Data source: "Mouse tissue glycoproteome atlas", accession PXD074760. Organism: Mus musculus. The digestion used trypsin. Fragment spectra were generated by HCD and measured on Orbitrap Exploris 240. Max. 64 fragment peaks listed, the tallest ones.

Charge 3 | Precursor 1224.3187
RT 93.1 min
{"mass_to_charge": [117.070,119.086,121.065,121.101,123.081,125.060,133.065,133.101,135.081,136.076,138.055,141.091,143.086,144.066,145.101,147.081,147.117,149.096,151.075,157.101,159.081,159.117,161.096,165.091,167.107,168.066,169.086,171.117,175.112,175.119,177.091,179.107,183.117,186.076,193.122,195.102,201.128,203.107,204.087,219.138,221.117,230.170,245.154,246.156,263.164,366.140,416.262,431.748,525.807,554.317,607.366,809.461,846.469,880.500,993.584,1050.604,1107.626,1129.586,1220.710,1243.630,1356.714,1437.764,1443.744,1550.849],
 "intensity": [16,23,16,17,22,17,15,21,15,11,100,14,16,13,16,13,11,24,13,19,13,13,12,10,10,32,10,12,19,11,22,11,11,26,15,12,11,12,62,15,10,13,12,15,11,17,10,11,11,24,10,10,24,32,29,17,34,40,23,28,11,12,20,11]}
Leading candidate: [TMT6plex]-TYITTALGGIC[Carbamidomethyl]GIIGSAYSVSLNPADSTLEAVAR [high, 99%]
PTMs: a TMT 6/10/11-plex tag on the N-terminus and carbamidomethylation on C11; Calculated mass: 3669.9127 Da; Cleavages seen: 17 of 33; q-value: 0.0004; Taxon: Mus musculus; Measured neutral mass: 3669.934 Da
Peaks accounted for:
175.119,y1
246.156,y2
416.262,y4
846.469,y8
1129.586,y11
1243.630,y12
1356.714,y13
1443.744,y14
607.366,b3
809.461,b5
880.500,b6
993.584,b7
1050.604,b8
1107.626,b9
1220.710,b10
1437.764,b12
1550.849,b13
136.076,imm(Y)
230.170,intact tag